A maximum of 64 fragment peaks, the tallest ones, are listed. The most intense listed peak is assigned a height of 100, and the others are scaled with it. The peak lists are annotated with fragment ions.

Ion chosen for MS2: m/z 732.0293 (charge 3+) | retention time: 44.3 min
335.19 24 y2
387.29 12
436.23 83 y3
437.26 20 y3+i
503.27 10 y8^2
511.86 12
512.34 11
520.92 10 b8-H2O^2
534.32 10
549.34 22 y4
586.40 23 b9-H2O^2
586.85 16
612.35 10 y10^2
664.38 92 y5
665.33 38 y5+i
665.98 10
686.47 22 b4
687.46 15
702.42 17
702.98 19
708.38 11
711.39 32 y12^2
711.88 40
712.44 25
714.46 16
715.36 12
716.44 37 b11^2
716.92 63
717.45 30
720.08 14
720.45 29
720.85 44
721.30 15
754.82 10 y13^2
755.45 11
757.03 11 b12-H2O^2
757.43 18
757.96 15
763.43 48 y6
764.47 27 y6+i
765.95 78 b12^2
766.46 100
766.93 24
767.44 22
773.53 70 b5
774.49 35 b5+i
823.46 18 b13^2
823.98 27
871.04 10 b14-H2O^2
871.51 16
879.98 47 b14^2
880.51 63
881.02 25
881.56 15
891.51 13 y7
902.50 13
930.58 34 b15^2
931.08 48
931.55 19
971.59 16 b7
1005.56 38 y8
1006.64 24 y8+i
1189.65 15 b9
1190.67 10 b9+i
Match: (+229.16)-VTQQSPTSMNQVN(+0.98)LTC(+57.02)R
Confidence in the match: almost certain, 99%
Mods: a TMT 6/10/11-plex tag on the N-terminus, deamidation on N13 and carbamidomethylation on C16; Chemical formula: C86[13C]4H153N26[15N]O32S2; Monoisotopic mass: 2193.0721 Da; Precursor mass error: -2.7 ppm; Bond coverage: 10 of 16; Order not fixed by the main ion series: V1-Q4, P6-T7, S8-M9, C16-R17

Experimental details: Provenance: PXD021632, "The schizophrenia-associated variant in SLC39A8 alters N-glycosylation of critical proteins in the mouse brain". Recorded for this sample: organism: Mus musculus; material: cerebral cortex; time: adult; extract: N-glycopeptides (HILIC and multi-lectin enrichment, PNGase F deglycosylated); fraction: 8. Proteins were cut into peptides with trypsin. Fragmentation by CID; spectra measured on Orbitrap Fusion Lumos. MS2 resolution: low (0.5 m/z tolerance).